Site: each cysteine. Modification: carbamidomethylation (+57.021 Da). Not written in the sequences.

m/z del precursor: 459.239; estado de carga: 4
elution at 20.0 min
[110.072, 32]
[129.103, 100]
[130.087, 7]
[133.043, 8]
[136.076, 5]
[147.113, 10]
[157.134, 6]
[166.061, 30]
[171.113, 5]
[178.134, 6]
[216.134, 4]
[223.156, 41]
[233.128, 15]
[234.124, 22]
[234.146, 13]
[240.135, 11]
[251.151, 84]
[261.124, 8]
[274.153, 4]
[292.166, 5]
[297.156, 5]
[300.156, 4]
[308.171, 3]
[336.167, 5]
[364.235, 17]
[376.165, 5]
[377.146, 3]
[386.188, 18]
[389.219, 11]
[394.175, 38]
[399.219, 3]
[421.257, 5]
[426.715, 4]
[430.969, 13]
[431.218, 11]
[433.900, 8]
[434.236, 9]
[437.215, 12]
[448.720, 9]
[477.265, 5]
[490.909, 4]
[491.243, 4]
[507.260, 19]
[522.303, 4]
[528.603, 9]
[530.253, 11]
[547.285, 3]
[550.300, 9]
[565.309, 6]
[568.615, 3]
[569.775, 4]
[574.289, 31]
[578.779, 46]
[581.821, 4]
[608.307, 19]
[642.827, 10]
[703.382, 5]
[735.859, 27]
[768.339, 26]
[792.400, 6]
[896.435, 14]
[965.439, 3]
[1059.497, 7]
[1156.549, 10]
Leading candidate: IHIGEKPYKCTLCSK (prob. 0.99)
PTMs: only the fixed ones
Formula: C80H132N22O23S2
Calculated mass: 1832.9277 Da
Assigned peaks:
147.113  y1
234.146  y2
394.175  y3
507.260  y4
608.307  y5
768.339  y6
896.435  y7
448.720  y7++
1059.497  y8
530.253  y8++
1156.549  y9
578.779  y9++
386.188  y9+++
642.827  y10++
735.859  y12++
490.909  y12+++
792.400  y13++
528.603  y13+++
574.289  y14+++
430.969  y14++++
251.151  b2
364.235  b3
421.257  b4
550.300  b5
129.103  y1-H2O
130.087  y1-NH3
216.134  y2-H2O
376.165  y3-H2O
377.146  y3-NH3
569.775  y9-H2O++
223.156  a2
522.303  a5
171.113  internal IG
233.128  internal PY-CO
261.124  internal PY
292.166  internal YK
300.156  internal IGE
308.171  internal HIG
389.219  internal KPY
437.215  internal HIGE
110.072  H immonium
133.043  C(cam) immonium
136.076  Y immonium
431.218  y14++++ isotope
491.243  y12+++ isotope

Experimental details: Experimental condition: run type: standard. Method used for fragmentation: HCD. No biological sample was used; the peptides were synthesised.